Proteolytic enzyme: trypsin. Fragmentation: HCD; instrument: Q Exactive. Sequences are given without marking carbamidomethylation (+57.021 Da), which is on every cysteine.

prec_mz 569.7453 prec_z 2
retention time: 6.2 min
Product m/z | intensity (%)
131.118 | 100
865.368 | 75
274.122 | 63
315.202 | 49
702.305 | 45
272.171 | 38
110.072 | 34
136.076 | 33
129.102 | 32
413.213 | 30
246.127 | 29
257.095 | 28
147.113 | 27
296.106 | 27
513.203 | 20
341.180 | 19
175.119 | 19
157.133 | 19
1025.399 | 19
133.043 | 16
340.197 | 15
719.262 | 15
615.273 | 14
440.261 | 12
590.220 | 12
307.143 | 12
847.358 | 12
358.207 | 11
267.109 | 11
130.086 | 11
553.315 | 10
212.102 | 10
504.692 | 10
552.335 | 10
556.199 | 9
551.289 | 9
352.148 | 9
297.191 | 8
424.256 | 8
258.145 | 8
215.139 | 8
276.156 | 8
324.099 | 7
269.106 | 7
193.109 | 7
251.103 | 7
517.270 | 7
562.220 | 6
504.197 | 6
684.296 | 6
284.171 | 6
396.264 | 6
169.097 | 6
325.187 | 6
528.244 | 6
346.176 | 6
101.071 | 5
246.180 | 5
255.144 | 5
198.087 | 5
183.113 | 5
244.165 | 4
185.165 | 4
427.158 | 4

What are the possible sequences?
LCYSSDHEK (very strong, 99%)

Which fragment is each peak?
imm. H = 110.07 | y1-H2O = 129.10 | y1-NH3 = 130.09 | imm. C(cam) = 133.04 | imm. Y = 136.08 | y1 = 147.11 | a2 = 246.13 | int YS = 251.10 | y2-H2O = 258.15 | int HE = 267.11 | b2 = 274.12 | y2 = 276.16 | int CY-CO = 296.11 | int CY = 324.10 | y3 = 413.21 | int SSDH = 427.16 | y8-H2O²⁺ = 504.20 | y8-NH3²⁺ = 504.69 | y8²⁺ = 513.20 | y4 = 528.24 | y5 = 615.27 | y6-H2O = 684.30 | y6 = 702.31 | y7-H2O = 847.36 | y7 = 865.37 | y8 = 1025.40

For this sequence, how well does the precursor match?
That is an error of 0.0 ppm, since the calculated m/z is 569.7453.